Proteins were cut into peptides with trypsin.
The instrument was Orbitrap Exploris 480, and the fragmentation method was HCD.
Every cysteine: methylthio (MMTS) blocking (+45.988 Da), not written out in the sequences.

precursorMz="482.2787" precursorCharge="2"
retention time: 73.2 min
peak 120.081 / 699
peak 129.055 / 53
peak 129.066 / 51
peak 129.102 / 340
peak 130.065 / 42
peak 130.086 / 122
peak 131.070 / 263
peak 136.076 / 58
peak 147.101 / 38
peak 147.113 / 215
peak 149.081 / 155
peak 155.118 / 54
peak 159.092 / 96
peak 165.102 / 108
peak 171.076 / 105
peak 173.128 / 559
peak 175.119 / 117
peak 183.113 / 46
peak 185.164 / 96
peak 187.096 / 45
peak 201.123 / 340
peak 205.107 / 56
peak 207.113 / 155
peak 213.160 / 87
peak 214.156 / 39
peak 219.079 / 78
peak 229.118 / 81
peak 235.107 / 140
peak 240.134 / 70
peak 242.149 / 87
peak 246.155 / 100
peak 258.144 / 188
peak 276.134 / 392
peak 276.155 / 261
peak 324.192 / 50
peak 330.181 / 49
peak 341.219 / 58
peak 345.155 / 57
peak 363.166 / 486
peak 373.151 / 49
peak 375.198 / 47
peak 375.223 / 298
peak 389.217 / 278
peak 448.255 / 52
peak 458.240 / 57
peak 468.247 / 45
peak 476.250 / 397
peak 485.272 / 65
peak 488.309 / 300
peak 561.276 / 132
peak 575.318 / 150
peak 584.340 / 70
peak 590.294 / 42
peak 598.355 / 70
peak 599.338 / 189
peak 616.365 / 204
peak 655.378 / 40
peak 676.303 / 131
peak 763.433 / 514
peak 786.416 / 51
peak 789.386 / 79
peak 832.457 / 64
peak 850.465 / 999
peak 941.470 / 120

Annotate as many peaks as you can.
[(120.081, "imm. F"), (129.102, "y1-H2O"), (130.086, "y1-NH3"), (147.113, "y1"), (173.128, "a2"), (183.113, "b2-H2O"), (185.164, "int. LV-CO"), (201.123, "b2"), (207.113, "int. SF-CO"), (213.160, "int. LV"), (214.156, "int. QL-CO"), (229.118, "int. VE"), (235.107, "int. SF"), (242.149, "int. QL"), (258.144, "y2-H2O"), (276.134, "int. FQ"), (276.155, "y2"), (330.181, "b3-H2O"), (341.219, "int. QLV"), (345.155, "int. SFQ-H2O"), (363.166, "int. SFQ"), (375.223, "y3"), (389.217, "int. FQL"), (448.255, "a4"), (458.240, "b4-H2O"), (476.250, "b4"), (488.309, "y4"), (598.355, "y5-H2O"), (599.338, "y5-NH3"), (616.365, "y5"), (763.433, "y6"), (832.457, "y7-H2O"), (850.465, "y7")]

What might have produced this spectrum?
ISFQLVEK, 0.99

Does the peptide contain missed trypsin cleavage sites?
No.